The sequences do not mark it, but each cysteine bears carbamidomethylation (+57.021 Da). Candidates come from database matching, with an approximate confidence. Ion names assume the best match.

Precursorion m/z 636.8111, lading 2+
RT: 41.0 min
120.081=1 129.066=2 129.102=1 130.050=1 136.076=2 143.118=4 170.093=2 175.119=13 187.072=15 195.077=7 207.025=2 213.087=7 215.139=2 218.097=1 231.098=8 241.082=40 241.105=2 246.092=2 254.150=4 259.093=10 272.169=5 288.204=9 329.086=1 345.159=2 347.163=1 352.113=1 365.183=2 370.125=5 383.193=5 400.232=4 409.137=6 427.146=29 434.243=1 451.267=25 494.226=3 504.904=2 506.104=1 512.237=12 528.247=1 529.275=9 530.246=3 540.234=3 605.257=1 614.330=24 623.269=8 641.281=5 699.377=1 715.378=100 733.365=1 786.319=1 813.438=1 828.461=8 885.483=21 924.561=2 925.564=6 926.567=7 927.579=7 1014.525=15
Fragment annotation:
- y5, 715.378
- b2-H2O, 241.082
- b4-H2O, 427.146
- y3, 451.267
- y4, 614.330
- y7, 885.483
- y8, 1014.525
- internal-EG, 187.072
- y1, 175.119
- b2, 259.093
- y2, 288.204
- y6, 828.461
- a2, 231.098
- b3-H2O, 370.125
- b6-H2O, 641.281
- b5-H2O, 540.234
- imm(Y), 136.076
- internal-IT, 215.139
- y3-NH3, 434.243
Call: EEEGITYYIR, 99%
Formula: C57H85N13O20 | Calculated mass: 1271.6034 Da | Error: +3.3 ppm | Intensity explained: 72% | Cleavages seen: 8 of 9 | From protein: Amyloid-beta A4 precursor protein-binding family A member 2 (APBA2, Q99767) | Protein positions: 93-102 | Taxon: Homo sapiens | Order not shown by the fragments: none

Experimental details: The analysed material came from Homo sapiens. Fragment ions were generated by HCD.